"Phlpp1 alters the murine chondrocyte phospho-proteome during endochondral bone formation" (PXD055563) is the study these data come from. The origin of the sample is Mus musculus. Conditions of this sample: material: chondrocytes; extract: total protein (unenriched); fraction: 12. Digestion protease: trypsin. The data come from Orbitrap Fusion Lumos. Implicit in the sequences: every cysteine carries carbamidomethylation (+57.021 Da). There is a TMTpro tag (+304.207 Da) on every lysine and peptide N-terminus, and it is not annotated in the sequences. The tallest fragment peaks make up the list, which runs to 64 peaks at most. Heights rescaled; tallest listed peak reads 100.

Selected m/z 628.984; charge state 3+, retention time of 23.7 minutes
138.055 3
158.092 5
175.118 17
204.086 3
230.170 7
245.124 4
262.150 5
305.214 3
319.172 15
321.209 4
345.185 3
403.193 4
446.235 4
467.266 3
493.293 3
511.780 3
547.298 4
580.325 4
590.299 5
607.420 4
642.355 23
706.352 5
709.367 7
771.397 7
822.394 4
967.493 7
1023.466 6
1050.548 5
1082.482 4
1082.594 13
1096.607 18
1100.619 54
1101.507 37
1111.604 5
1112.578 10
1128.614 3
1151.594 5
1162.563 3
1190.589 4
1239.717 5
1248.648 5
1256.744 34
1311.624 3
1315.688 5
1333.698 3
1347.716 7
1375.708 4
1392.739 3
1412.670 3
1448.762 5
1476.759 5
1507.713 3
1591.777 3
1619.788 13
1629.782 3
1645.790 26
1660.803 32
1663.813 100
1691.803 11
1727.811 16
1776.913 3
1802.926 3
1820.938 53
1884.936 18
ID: STSEQGREPVTM[Oxidation]SR
Probability correct: 90%
Other possibilities: none close
PTMs: oxidation on M12
Matched intensity: 22%
Cleavages seen: 9 of 13
Protein's organism: Mus musculus
Neutral mass: 1883.930 Da
Residues the ladder does not order: S1-T2, Q5-R7, P9-V10
Peaks accounted for:
y1-NH3 158.09
y1 175.12
y2-NH3 245.12
y2 262.15
tag ion 305.21
y3-CH4SO 345.19
y4-CH4SO 446.24
b2 493.29
b3 580.33
b8++ 590.30
y6-CH4SO 642.36
y6 706.35
b4 709.37
y7-CH4SO 771.40
b7 1050.55
y10-CH4SO 1112.58
b8-NH3 1162.56
a10 1347.72
b10 1375.71
a11 1448.76
b11 1476.76
parent 1884.94